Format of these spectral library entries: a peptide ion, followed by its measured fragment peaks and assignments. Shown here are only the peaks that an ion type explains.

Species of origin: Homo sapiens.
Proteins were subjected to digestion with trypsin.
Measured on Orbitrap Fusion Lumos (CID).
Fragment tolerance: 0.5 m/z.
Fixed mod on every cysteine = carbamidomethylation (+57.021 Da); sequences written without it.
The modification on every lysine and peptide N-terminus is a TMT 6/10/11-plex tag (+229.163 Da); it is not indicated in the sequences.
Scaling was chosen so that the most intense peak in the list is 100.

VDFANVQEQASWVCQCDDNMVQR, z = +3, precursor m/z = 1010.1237
533.36 16 y4
666.65 84 b10^2
701.00 23 b11-H2O^2
710.03 16 b11^2
776.48 17 b5
794.13 82 b12-H2O^2
849.71 26 y13^2
875.58 26 b6
876.54 17 b6 13C
877.48 18 y7
1037.47 25 y8
1038.42 20 y8 13C
1076.81 22 b16^2
1132.67 18 b8
1165.54 21 y9
1260.58 20 b9
1314.45 100 b20^2
1325.57 63 y10
1326.55 45 y10 13C
1331.72 25 b10
1332.72 23 b10 13C
1364.08 42 b21^2
1401.77 18 b11-NH3
1418.78 26 b11
1419.77 18 b11 13C
1424.61 26 y11
1425.58 22 y11 13C
1703.87 22 b13
1704.82 25 b13 13C
Confidence: almost certain

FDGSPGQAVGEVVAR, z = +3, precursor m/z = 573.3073
246.14 9 y2
345.31 12 y3
365.38 6 y7^2
444.32 8 y4
460.02 15 b7^2
495.55 100 b8^2
541.76 10 y11^2
544.75 56 b9^2
567.64 8 parent-H2O^3
618.38 8 b4-H2O
630.43 76 y6
636.35 20 b4
729.49 20 y7
800.52 8 y8
989.58 8 b8
Confidence: almost certain

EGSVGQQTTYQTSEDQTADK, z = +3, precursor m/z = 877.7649
376.31 31 y1
491.36 63 y2
562.43 64 y3
563.40 18 y3 13C
602.42 21 b4
632.12 40 b10-H2O^2
663.47 46 y4
664.45 15 y4 13C
746.65 19 b12-H2O^2
755.76 100 b12^2
787.48 17 b6
791.55 14 y5
906.56 34 y6
907.54 18 y6 13C
915.55 19 b7
1016.59 16 b8
1017.62 20 y7-H2O
1035.53 32 y7
1117.60 29 b9
1118.61 22 b9 13C
1122.60 22 y8
1123.60 17 y8 13C
1280.74 32 b10
1281.69 32 b10 13C
1408.73 15 b11
Confidence: almost certain

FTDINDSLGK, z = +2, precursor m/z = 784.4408
349.28 5 a1
376.26 10 y1
377.26 11 b1
433.32 18 y2
478.35 7 b2
546.43 7 y3
593.40 99 b3
633.42 100 y4
634.43 3 y4 13C
706.49 16 b4
748.50 12 y5
775.72 37 parent-H2O^2
820.44 10 b5
862.54 24 y6
935.54 97 b6
936.61 4 b6 13C
975.67 78 y7
976.74 4 y7 13C
1022.53 8 b7
1090.71 15 y8
1117.57 5 b8-H2O
1135.58 10 b8
1191.69 23 y9
Confidence: almost certain